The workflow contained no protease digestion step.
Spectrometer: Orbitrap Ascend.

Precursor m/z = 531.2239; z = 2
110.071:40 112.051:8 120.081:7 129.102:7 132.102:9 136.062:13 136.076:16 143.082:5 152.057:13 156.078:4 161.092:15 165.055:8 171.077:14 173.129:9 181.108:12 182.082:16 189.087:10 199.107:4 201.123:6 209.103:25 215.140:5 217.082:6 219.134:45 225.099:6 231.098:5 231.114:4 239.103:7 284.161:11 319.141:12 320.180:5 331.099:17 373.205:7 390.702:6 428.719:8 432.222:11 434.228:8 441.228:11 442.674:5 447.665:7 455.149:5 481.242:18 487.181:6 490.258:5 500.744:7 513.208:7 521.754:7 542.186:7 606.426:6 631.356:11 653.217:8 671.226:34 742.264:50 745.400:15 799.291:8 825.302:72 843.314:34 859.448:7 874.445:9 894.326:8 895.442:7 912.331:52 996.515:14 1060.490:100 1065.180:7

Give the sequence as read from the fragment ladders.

Since the precursor at m/z 531.2239 has charge 2+, its neutral mass is 1060.433 Da.

y ions read from the C-terminal end; the starting point is water plus a proton (19.018):
y1 132.102: +113.084 = L/I
y2 219.134: +87.032 = S
y3 320.180: +101.046 = T
From the final y ion to the whole peptide (MH+): 741.26 = a gap, left open

With a proton (1.007) as the starting point, the b ladder from the N-terminus reads:
b2 225.099: +224.092 = a gap that may be H + S (this step gives no order)
b4 455.149: +230.050 = a mass that would fit D + D
b5 542.186: +87.037 = S
b6 671.226: +129.040 = E
b7 742.264: +71.038 = A
b8 843.314: +101.050 = T
How far from the last b ion to MH+ minus water? 200.12 = a gap that may be L/I + S, or T + V (this step gives no order)

Reading, N- to C-terminus: [224.092 Da][230.050 Da]SEATSL (unresolved stretches are given as masses). Each L may be isoleucine.

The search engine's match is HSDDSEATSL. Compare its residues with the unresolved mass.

Gap 224.092 -> HS (224.091)
Gap 230.050 -> DD (230.054)
Peptide mass: 1060.431 Da (calculated).

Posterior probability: 0.99
Fragment annotation:
y1	132.102
y2	219.134
y3	320.180
b2	225.099
b4	455.149
b5	542.186
b6	671.226
b7	742.264
b8	843.314
y2-H2O	201.123
y4-H2O	373.205
b6-H2O	653.217
b8-H2O	825.302
b9-H2O	912.331
internal SE	217.082
imm(H)	110.071
Likely also present: TSENAKLHY (2+, m/z 531.77): y1 182.082, b2 189.087, y2 319.141, y3 432.222, y5 631.356, y6 745.400, y7 874.445